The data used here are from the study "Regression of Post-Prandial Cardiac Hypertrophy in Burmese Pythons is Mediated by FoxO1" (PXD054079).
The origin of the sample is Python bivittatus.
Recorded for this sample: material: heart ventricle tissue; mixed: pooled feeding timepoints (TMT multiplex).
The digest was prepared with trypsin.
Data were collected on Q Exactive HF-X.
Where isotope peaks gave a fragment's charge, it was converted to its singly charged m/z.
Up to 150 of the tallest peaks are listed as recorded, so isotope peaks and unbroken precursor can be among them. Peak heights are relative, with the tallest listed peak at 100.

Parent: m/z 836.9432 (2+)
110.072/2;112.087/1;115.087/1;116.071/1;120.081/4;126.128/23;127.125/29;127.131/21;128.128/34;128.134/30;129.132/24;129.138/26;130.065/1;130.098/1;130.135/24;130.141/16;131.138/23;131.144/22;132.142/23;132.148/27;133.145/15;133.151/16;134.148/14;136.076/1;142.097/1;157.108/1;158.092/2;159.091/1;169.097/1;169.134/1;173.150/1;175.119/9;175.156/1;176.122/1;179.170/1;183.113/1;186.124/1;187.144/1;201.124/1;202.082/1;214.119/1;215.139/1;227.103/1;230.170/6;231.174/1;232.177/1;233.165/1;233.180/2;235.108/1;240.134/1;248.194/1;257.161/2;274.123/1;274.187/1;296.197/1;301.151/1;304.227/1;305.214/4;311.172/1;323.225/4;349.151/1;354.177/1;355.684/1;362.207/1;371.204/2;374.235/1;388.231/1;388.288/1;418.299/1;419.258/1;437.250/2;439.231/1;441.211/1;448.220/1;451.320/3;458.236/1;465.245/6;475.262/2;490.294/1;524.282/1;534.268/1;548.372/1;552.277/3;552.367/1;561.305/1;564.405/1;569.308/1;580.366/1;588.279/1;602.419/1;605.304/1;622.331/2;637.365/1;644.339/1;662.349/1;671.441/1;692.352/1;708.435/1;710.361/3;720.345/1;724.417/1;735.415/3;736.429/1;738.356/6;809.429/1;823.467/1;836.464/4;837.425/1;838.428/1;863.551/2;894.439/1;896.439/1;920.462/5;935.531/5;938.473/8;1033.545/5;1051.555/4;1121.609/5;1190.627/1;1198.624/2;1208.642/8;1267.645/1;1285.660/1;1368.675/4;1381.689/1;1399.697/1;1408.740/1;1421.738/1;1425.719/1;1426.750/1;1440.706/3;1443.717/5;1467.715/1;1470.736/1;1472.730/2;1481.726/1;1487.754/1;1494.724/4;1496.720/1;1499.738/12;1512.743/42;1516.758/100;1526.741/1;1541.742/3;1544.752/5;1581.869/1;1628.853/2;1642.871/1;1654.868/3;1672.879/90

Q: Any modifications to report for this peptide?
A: Yes - a TMTpro tag on the N-terminus and carbamidomethylation on C1.

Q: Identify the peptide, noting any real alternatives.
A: [+304.2071]-C[+57.0215]SWVTLFSNVR 0.99

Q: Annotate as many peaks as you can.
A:
ion	m/z
prec	1672.879
reporter	128.128
reporter	128.134
reporter	127.125
reporter	132.148
reporter	129.138
reporter	129.132
reporter	130.135
reporter	131.138
reporter	126.128
reporter	132.142
reporter	131.144
reporter	127.131
reporter	130.141
reporter	133.151
reporter	133.145
reporter	134.148
y1	175.119
b5	938.473
y10	1208.642
b3	738.356
b1	465.245
b5-H2O	920.462
b6-H2O	1033.545
y9	1121.609
y8	935.531
immonium F	120.081
intact tag	305.214
b6	1051.555
b2	552.277
a3	710.361
y6	735.415
y5	622.331
y4	475.262
a1	437.250
y3-NH3	371.204
b7	1198.624
y1-NH3	158.092
y2-NH3	257.161
y2	274.187
a2	524.282
y4-NH3	458.236
b9	1399.697
b8	1285.660
y3	388.231
immonium R-NH3	112.087
immonium W	159.091
b3-H2O	720.345
y5-NH3	605.304
y1-H2O	157.108
FSN internal	349.151
SNV internal	301.151
b2-H2O	534.268
b8-H2O	1267.645
b9-H2O	1381.689
y1 13C	176.122
FSNV internal	448.220
TLF internal	362.207
y10-H2O	1190.627
y9(2+)	561.305

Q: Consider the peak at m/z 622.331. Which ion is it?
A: m/z: 622.331 | Ion: y5 | Description: the last 5 residues (FSNVR), charge 1+

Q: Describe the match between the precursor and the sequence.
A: The calculated m/z comes out at 836.9437, for an error of -0.5 ppm.

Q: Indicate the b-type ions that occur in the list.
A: b1, b2, b3, b5, b6, b7, b8 and b9.